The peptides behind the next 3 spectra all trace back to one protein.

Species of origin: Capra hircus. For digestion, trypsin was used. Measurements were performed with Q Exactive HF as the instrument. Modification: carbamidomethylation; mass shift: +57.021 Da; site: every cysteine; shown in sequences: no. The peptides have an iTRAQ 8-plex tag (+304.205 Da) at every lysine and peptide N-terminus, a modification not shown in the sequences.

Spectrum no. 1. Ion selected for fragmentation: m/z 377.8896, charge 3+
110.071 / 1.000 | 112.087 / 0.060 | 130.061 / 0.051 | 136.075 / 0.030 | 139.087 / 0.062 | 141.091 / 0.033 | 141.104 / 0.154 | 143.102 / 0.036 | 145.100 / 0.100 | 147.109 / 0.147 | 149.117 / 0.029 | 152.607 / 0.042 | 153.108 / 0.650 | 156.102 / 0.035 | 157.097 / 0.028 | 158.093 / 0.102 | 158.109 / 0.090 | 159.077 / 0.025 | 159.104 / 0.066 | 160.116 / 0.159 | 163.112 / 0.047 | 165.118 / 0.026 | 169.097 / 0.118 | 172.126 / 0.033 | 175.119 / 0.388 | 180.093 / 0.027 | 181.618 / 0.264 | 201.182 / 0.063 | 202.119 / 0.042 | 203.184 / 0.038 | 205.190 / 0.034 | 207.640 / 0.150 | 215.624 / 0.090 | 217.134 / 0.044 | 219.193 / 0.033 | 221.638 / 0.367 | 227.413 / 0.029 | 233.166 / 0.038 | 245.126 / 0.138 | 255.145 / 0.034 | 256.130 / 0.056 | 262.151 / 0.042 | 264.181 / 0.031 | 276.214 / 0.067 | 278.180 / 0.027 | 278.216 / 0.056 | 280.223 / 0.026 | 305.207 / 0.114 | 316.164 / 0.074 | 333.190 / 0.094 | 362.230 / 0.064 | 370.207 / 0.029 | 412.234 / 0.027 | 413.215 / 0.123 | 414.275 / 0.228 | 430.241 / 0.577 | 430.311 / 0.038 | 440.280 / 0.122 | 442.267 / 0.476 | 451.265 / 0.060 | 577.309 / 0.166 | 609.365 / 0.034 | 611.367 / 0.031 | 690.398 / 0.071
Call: HIFPASR, secure
Annotation: immonium H = 110.07; immonium R-NH3 = 112.09; int PA-CO = 141.10; y1-NH3 = 158.09; int AS = 159.08; int PA = 169.10; y1 = 175.12; y4++ = 215.62; b1++ = 221.64; y2-NH3 = 245.13; int PAS = 256.13; y2 = 262.15; b2++ = 278.18; y3-NH3 = 316.16; y3 = 333.19; y4-H2O = 412.23; y4-NH3 = 413.22; a1 = 414.28; y4 = 430.24; b1 = 442.27; y5 = 577.31; y6 = 690.40

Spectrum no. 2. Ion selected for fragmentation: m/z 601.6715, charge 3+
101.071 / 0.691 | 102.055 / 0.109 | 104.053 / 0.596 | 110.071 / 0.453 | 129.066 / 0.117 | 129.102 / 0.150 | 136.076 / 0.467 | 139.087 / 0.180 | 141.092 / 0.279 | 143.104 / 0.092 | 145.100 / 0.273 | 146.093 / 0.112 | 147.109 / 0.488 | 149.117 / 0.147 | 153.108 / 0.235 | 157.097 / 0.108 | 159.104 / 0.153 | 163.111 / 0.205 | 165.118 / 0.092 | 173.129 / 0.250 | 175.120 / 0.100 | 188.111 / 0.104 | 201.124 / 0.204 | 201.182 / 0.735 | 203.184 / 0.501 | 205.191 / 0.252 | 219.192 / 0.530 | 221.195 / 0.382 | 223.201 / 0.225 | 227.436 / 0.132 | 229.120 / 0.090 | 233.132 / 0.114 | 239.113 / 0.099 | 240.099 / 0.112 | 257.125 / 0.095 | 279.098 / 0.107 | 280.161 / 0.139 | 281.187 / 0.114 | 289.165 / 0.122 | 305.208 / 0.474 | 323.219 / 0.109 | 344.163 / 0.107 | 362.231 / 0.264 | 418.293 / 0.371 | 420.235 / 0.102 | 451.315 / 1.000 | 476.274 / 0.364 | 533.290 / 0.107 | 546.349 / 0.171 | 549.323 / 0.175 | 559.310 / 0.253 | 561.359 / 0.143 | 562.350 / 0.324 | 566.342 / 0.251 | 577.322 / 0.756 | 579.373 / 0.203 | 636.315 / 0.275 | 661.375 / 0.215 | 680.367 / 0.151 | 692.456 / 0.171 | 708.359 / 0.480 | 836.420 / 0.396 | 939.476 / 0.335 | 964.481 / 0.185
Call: GNTMQQFLQK, secure
Annotation: immonium Q = 101.07; immonium M = 104.05; intact tag = 305.21; b1 = 362.23; y1 = 451.32; b2 = 476.27; a3 = 549.32; b3-H2O = 559.31; y2-H2O = 561.36; y2-NH3 = 562.35; b3 = 577.32; y2 = 579.37; a4 = 680.37; y3 = 692.46; b4 = 708.36; b5 = 836.42; b6 = 964.48

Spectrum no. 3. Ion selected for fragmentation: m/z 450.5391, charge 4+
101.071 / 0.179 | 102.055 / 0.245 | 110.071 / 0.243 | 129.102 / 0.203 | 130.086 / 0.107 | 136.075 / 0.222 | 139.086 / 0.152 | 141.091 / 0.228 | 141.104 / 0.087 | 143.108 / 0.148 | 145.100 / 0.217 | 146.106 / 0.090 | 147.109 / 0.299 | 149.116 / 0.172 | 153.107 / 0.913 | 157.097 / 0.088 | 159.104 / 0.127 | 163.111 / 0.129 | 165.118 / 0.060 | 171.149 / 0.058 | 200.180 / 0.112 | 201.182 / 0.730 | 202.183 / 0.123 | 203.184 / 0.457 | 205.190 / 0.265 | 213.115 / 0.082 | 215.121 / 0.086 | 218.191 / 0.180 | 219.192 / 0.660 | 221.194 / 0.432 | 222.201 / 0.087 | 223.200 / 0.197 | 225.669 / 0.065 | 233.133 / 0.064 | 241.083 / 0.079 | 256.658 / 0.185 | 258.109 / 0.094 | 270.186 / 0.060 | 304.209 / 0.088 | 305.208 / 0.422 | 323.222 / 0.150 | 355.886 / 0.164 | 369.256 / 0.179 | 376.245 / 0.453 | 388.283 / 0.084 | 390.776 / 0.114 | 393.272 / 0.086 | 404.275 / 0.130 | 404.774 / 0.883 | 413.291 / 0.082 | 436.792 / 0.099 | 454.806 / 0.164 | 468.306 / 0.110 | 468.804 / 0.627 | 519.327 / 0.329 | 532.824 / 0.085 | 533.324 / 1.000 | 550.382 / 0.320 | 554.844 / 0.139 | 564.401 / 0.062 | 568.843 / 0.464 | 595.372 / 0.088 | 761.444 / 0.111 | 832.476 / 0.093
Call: AKQEALVK, secure
Annotation: immonium Q = 101.07; immonium E = 102.06; intact tag = 305.21; b1 = 376.25; b2++ = 404.77; b3++ = 468.80; b4++ = 533.32; y2 = 550.38; b5++ = 568.84

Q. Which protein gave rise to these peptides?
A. Family with sequence similarity 50 member A (FAM50A, A0A452DP28).

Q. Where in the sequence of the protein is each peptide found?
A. AKQEALVK (75-82), GNTMQQFLQK (224-233), HIFPASR (315-321).

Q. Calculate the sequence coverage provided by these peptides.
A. Coverage by residue: 25 of 374 (7%).